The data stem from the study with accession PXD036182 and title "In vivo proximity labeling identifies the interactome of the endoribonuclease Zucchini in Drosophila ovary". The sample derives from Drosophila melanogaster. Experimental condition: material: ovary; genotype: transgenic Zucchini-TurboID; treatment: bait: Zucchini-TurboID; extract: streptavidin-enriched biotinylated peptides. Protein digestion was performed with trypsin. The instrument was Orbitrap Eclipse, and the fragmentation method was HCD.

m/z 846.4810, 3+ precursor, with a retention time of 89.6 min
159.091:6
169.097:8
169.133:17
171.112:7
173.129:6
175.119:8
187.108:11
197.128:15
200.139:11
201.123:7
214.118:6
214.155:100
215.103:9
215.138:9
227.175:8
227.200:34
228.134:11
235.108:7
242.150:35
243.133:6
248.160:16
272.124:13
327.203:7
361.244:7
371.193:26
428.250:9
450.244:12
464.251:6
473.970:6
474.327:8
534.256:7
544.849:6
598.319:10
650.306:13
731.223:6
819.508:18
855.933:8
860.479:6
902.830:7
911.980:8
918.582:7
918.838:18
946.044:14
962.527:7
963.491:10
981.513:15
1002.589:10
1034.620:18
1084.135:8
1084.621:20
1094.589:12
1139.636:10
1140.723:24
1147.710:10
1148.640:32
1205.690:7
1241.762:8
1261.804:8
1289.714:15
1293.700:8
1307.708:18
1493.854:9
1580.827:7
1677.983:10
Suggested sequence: (cam)-ALEYINVAIDHTPTLIELLITK
Probability: 60%
Observed mass: 2536.421 Da
Ion assignments:
214.155: a2
242.150: b2
1148.640: y20++
371.193: b3
1140.723: y10
248.160: y2
946.044: y17++
1002.589: y18++
1139.636: y20-H2O++
1677.983: y15
1493.854: y13
1241.762: y11
474.327: y4
327.203: internal INV
534.256: b4
361.244: y3